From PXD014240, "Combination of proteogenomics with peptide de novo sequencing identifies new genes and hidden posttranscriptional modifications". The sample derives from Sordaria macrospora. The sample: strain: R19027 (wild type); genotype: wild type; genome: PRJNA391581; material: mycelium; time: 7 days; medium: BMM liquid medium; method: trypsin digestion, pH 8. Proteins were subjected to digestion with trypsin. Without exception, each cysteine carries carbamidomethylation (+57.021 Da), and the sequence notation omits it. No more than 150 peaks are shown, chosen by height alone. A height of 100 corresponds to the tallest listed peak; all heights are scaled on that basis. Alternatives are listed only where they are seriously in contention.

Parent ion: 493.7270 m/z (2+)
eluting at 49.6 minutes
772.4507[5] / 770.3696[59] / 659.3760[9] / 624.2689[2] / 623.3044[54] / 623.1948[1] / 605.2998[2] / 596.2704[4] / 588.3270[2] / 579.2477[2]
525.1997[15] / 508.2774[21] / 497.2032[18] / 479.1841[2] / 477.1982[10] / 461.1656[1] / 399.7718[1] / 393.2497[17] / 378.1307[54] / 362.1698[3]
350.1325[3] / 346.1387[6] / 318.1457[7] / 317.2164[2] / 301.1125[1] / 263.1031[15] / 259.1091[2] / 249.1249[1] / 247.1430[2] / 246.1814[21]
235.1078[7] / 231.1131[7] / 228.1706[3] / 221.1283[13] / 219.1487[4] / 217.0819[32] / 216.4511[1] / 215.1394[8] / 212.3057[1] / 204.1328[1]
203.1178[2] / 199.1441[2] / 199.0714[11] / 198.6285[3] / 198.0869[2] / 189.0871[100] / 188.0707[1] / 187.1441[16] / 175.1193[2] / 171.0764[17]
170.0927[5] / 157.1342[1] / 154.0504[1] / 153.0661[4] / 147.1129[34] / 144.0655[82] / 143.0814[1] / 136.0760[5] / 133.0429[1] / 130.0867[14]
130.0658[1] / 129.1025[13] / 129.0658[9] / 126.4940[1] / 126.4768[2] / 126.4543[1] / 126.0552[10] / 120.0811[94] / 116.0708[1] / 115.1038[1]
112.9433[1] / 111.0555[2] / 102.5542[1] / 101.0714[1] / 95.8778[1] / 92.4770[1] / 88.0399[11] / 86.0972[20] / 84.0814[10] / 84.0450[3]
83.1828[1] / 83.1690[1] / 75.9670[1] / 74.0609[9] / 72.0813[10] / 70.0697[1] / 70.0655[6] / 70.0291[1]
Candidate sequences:
#1 DTFDDFVK, probability 0.99
Molecular formula: C45H63N9O16 | Theoretical neutral mass: 985.4393 Da | Error: +0.2 ppm | Bond coverage: 6 of 7 | Protein match: Protein disulfide-isomerase (SMACR_00384, A0A8S8ZR77) | Taxon: Sordaria macrospora | Measured neutral mass: 985.439 Da | Residues the ladder does not order: D1-T2
Assignments: 147.11 is y1, 246.18 is y2, 393.25 is y3, 508.28 is y4, 623.30 is y5, 770.37 is y6, 217.08 is b2, 129.10 is y1-H2O, 130.09 is y1-NH3, 228.17 is y2-H2O, 199.07 is b2-H2O, 346.14 is b3-H2O, 461.17 is b4-H2O, 88.04 is a1, 189.09 is a2, 219.15 is internal-FV-CO, 221.13 is internal-TF-CO, 231.11 is internal-TF-H2O, 235.11 is internal-FD-CO, 247.14 is internal-FV, 249.12 is internal-TF, 263.10 is internal-FD, 362.17 is internal-DFV, 378.13 is internal-FDD, 477.20 is internal-DDFV, 525.20 is internal-FDDF, 72.08 is Imm-V, 74.06 is Imm-T, 84.08 is Imm-K-NH3, 120.08 is Imm-F